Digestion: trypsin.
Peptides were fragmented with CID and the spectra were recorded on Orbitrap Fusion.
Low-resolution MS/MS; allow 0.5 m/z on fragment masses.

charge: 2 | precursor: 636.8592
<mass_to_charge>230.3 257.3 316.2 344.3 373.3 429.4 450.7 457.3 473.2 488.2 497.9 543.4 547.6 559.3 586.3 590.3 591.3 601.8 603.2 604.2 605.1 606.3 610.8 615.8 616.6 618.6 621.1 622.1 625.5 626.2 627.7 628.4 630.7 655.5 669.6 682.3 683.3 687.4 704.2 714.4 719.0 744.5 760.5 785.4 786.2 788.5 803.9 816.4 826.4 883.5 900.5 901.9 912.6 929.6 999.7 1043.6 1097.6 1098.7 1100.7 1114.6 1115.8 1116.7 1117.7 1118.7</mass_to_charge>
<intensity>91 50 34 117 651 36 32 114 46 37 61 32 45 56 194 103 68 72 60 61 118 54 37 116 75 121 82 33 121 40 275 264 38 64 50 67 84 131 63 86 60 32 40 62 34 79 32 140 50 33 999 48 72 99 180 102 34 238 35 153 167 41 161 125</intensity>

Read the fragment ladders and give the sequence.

The precursor at m/z 636.8592 with charge 2+ has a neutral mass of 1271.704 Da.

y ladder as read from the C-terminus, with water plus a proton (19.018) as the base:
y(n) 373.3: +354.3 = a gap that this step does not resolve
y(n) 559.3: +186.0 = possibly W, or A + D, or E + G, or S + V (order not shown)
y(n) 687.4: +128.1 = Q
y(n) 816.4: +129.0 = E
y(n) 929.6: +113.2 = L/I
Step from the final y ion to the whole peptide (MH+): 343.1 = N with the terminal +229.16

Take a proton (1.007) as the start and read the b series from the N-terminus:
b1 344.3: +343.3 = N with the terminal +229.16
b2 457.3: +113.0 = L/I
b3 586.3: +129.0 = E
b4 714.4: +128.1 = Q
b5 785.4: +71.0 = A
b6 900.5: +115.1 = D
b7 999.7: +99.2 = V
b8 1098.7: +99.0 = V
(MH+ - H2O) less the final b ion: 156.0 = R

The peptide in the match is [TMT6plex]-NLEQADVVR, at 1271.704 Da by calculation. Telling L from I takes more than these masses.

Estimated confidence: near certain, 99%
Explained peaks: b6 = 900.5, y3 = 373.3, precursor-H2O++ = 627.7, b8 = 1098.7, b3 = 586.3, b7 = 999.7, y7 = 816.4, y6 = 687.4, b1 = 344.3, b2 = 457.3, y8 = 929.6, b4 = 714.4, y8-NH3 = 912.6, b5 = 785.4, y5 = 559.3, a2 = 429.4, a1 = 316.2, b6-NH3 = 883.5